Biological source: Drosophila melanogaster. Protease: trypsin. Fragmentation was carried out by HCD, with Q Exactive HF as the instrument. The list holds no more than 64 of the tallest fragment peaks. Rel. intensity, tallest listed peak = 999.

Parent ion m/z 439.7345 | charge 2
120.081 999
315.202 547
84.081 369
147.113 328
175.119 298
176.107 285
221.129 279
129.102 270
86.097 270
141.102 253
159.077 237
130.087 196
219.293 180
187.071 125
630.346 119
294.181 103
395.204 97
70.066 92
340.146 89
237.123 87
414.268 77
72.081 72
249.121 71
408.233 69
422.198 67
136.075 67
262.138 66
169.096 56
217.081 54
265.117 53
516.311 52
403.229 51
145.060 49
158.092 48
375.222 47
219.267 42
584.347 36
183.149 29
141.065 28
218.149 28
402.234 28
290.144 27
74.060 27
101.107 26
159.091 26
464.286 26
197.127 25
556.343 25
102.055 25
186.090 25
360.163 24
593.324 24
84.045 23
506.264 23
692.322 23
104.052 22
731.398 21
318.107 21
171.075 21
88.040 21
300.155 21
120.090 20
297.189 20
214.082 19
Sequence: FTSEVPAK
ID confidence: high
Other candidates: none found
PTMs: none; Theoretical neutral mass: 877.4545 Da; Precursor mass error: -0.1 ppm; Bond coverage: 6 of 7; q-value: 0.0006; Protein: Evolutionarily conserved signaling intermediate in Toll pathway, mitochondrial (ECSIT, Q9U6M0); Residues: 374-381; Taxon: Drosophila melanogaster; Measured neutral mass: 877.454 Da; Stretches of unproven order: S3-E4
Explained peaks: imm. P (70.07), imm. V (72.08), imm. T (74.06), imm. E-H2O (84.05), imm. K-NH3 (84.08), imm. K (101.11), imm. E (102.06), imm. F (120.08), y_1-H2O (129.10), y_1-NH3 (130.09), internal PA-CO (141.10), y_1 (147.11), internal PA (169.10), internal VP (197.13), internal SE (217.08), y_2 (218.15), a_2 (221.13), b_2 (249.12), y_3-H2O (297.19), y_3 (315.20), y_4 (414.27), y_6 (630.35), y_7 (731.40)